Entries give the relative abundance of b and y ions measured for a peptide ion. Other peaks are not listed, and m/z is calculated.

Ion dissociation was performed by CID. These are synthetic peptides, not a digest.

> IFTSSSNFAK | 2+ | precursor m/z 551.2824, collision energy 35
'261.160','23' (b(2))
'362.207','8' (b(3))
'421.206','3' (y(8)^2+)
'449.239','1' (b(4))
'479.261','2' (y(4))
'494.740','2' (y(9)^2+)
'536.271','2' (b(5))
'566.293','7' (y(5))
'653.325','8' (y(6))
'740.357','18' (y(7))
'841.405','100' (y(8))
'955.452','2' (b(9))
'988.473','4' (y(9))

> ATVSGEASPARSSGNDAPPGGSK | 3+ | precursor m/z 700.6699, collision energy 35
'272.160','2' (b(3))
'359.193','5' (b(4))
'416.214','3' (b(5))
'445.241','5' (y(5))
'514.262','3' (b(11)^2+)
'537.247','1' (y(12)^2+)
'542.293','42' (y(6))
'545.257','8' (b(6))
'557.778','2' (b(12)^2+)
'601.294','4' (b(13)^2+)
'613.330','33' (y(7))
'615.297','5' (y(13)^2+)
'616.294','10' (b(7))
'629.805','7' (b(14)^2+)
'650.816','3' (y(14)^2+)
'686.826','6' (b(15)^2+)
'728.357','6' (y(8))
'742.858','82' (y(16)^2+)
'744.340','21' (b(16)^2+)
'778.377','82' (y(17)^2+)
'779.858','35' (b(17)^2+)
'828.385','2' (b(18)^2+)
'842.400','15' (y(9))
'871.416','66' (b(10))
'876.911','2' (b(19)^2+)
'899.422','10' (y(10))
'914.925','100' (y(20)^2+)
'933.932','2' (b(21)^2+)
'964.459','35' (y(21)^2+)
'986.454','3' (y(11))
'1014.983','1' (y(22)^2+)
'1073.486','3' (y(12))
'1114.549','1' (b(12))
'1201.581','2' (b(13))
'1258.602','1' (b(14))

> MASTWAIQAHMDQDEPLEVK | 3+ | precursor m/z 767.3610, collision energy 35
'290.117','2' (b(3))
'357.705','2' (y(6)^2+)
'391.165','1' (b(4))
'549.263','3' (b(10)^2+)
'577.244','3' (b(5))
'585.361','6' (y(5))
'648.281','3' (b(6))
'670.811','11' (y(11)^2+)
'672.297','2' (b(12)^2+)
'706.330','11' (y(12)^2+)
'714.403','6' (y(6))
'736.326','2' (b(13)^2+)
'770.359','1' (y(13)^2+)
'793.840','1' (b(14)^2+)
'826.901','41' (y(14)^2+)
'829.430','3' (y(7))
'858.361','3' (b(15)^2+)
'862.420','76' (y(15)^2+)
'889.424','1' (b(8))
'955.459','62' (y(16)^2+)
'957.489','4' (y(8))
'1005.983','30' (y(17)^2+)
'1027.951','4' (b(18)^2+)
'1049.499','100' (y(18)^2+)
'1072.516','3' (y(9))
'1077.485','3' (b(19)^2+)
'1085.018','27' (y(19)^2+)
'1203.556','2' (y(10))

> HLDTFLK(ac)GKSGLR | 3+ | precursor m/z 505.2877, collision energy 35
'175.119','3' (y(1))
'251.150','20' (b(2))
'309.190','3' (y(6)^2+)
'345.224','4' (y(3))
'364.192','1' (b(6)^2+)
'366.177','3' (b(3))
'394.243','8' (y(7)^2+)
'432.257','18' (y(4))
'449.245','2' (b(7)^2+)
'450.785','6' (y(8)^2+)
'467.225','3' (b(4))
'477.756','3' (b(8)^2+)
'524.319','6' (y(9)^2+)
'560.352','4' (y(5))
'574.843','22' (y(10)^2+)
'585.319','2' (b(10)^2+)
'614.293','7' (b(5))
'617.373','30' (y(6))
'632.356','100' (y(11)^2+)
'688.898','61' (y(12)^2+)
'727.377','7' (b(6))
'787.478','7' (y(7))
'897.483','5' (b(7))
'900.562','2' (y(8))
'954.504','3' (b(8))

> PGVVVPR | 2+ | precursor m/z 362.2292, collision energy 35
'155.081','44' (b(2))
'175.119','4' (y(1))
'254.150','42' (b(3))
'272.172','18' (y(2))
'285.192','2' (y(5)^2+)
'353.218','22' (b(4))
'371.240','40' (y(3))
'452.287','7' (b(5))
'470.309','100' (y(4))
'569.377','40' (y(5))
'626.398','53' (y(6))

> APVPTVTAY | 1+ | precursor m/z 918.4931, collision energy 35
'354.166','1' (y(3))
'453.234','2' (y(4))
'466.266','4' (b(5))
'565.334','22' (b(6))
'651.335','100' (y(6))
'666.382','11' (b(7))
'737.419','34' (b(8))
'750.403','6' (y(7))
'847.456','2' (y(8))

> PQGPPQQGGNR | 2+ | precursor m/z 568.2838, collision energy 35
'226.119','25' (b(2))
'283.140','12' (b(3))
'346.183','3' (y(3))
'378.691','3' (y(7)^2+)
'380.193','3' (b(4))
'403.205','14' (y(4))
'427.217','31' (y(8)^2+)
'455.728','19' (y(9)^2+)
'477.246','2' (b(5))
'519.757','8' (y(10)^2+)
'531.263','10' (y(5))
'605.304','4' (b(6))
'659.322','4' (y(6))
'733.363','6' (b(7))
'756.375','12' (y(7))
'790.384','2' (b(8))
'847.406','2' (b(9))
'853.427','26' (y(8))
'910.449','100' (y(9))
'961.449','2' (b(10))
'1038.508','3' (y(10))

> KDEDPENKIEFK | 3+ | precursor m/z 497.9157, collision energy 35
'147.113','2' (y(1))
'244.129','4' (b(2))
'294.181','26' (y(2))
'357.651','3' (b(6)^2+)
'373.172','2' (b(3))
'389.727','8' (y(6)^2+)
'423.224','7' (y(3))
'454.248','5' (y(7)^2+)
'478.720','28' (b(8)^2+)
'488.199','100' (b(4))
'502.774','10' (y(8)^2+)
'535.262','3' (b(9)^2+)
'536.308','16' (y(4))
'560.288','2' (y(9)^2+)
'585.251','3' (b(5))
'599.783','17' (b(10)^2+)
'624.809','4' (y(10)^2+)
'664.403','1' (y(5))
'673.317','9' (b(11)^2+)
'682.322','12' (y(11)^2+)
'714.294','7' (b(6))
'778.446','9' (y(6))
'907.488','3' (y(7))

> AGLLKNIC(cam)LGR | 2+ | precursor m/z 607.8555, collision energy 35
'232.140','3' (y(2))
'242.150','22' (b(3))
'345.224','5' (y(3))
'355.234','11' (b(4))
'355.732','2' (b(7)^2+)
'430.742','14' (y(7)^2+)
'483.329','3' (b(5))
'487.284','26' (y(8)^2+)
'505.255','22' (y(4))
'520.800','1' (b(10)^2+)
'543.826','11' (y(9)^2+)
'572.337','13' (y(10)^2+)
'597.372','8' (b(6))
'618.339','20' (y(5))
'710.456','8' (b(7))
'732.382','100' (y(6))
'860.477','48' (y(7))
'870.487','3' (b(8))
'973.561','9' (y(8))
'983.571','5' (b(9))
'1040.592','2' (b(10))
'1086.645','1' (y(9))

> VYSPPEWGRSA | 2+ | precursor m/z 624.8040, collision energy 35
'263.139','11' (b(2))
'333.188','1' (y(3))
'350.171','12' (b(3))
'390.210','10' (y(4))
'401.696','4' (y(7)^2+)
'450.222','100' (y(8)^2+)
'493.738','62' (y(9)^2+)
'536.764','4' (b(9)^2+)
'544.277','4' (b(5))
'575.270','7' (y(10)^2+)
'576.289','6' (y(5))
'580.280','18' (b(10)^2+)
'673.319','3' (b(6))
'705.331','3' (y(6))
'802.384','8' (y(7))
'859.398','5' (b(7))
'899.437','24' (y(8))
'986.469','34' (y(9))

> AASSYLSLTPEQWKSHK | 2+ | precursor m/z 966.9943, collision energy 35
'371.204','3' (y(3))
'480.209','2' (b(5))
'499.299','4' (y(4))
'520.270','2' (y(8)^2+)
'593.293','4' (b(6))
'627.336','2' (y(10)^2+)
'670.852','1' (y(11)^2+)
'680.325','3' (b(7))
'685.378','6' (y(5))
'727.394','8' (y(12)^2+)
'793.409','5' (b(8))
'808.925','6' (y(13)^2+)
'813.437','10' (y(6))
'852.441','7' (y(14)^2+)
'893.942','23' (b(16)^2+)
'894.457','17' (b(9))
'895.957','9' (y(15)^2+)
'931.476','3' (y(16)^2+)
'942.479','5' (y(7))
'991.509','1' (b(10))
'1039.532','100' (y(8))
'1140.580','67' (y(9))
'1248.611','1' (b(12))
'1253.664','19' (y(10))
'1340.696','42' (y(11))
'1434.690','3' (b(13))
'1453.780','12' (y(12))
'1562.785','2' (b(14))
'1616.843','2' (y(13))
'1649.817','4' (b(15))
'1786.876','1' (b(16))